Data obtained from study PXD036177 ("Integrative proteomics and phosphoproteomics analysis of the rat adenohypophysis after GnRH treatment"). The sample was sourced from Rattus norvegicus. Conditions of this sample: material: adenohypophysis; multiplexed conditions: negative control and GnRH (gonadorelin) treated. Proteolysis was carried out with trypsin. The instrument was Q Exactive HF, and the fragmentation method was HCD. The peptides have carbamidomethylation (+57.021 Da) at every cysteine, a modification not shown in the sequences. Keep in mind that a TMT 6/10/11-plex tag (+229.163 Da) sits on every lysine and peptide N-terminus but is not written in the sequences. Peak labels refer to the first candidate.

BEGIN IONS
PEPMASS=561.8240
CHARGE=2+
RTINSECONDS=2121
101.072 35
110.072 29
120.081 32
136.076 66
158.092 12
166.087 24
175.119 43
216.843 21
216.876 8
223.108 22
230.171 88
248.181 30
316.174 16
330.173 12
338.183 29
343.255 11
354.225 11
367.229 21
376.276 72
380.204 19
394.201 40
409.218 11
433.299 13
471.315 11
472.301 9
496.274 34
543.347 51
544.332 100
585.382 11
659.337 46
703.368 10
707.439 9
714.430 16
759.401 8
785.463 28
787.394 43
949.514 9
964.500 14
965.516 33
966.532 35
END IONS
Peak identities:
230.171 → intact tag
136.076 → immonium Y
175.119 → y1
338.183 → y2
785.463 → b5
714.430 → b4
158.092 → y1-NH3
409.218 → y3
343.255 → b1
585.382 → b3
472.301 → b2
Peptide matches:
  LELEAYR (prob. 99%)
Modifications: only the fixed ones
Molecular formula: C48[13C]4H84N11[15N]O15
Precursor error: +4.5 ppm
Share of listed intensity explained: 29%
Backbone bonds with an ion: 6 of 6
Species: Rattus norvegicus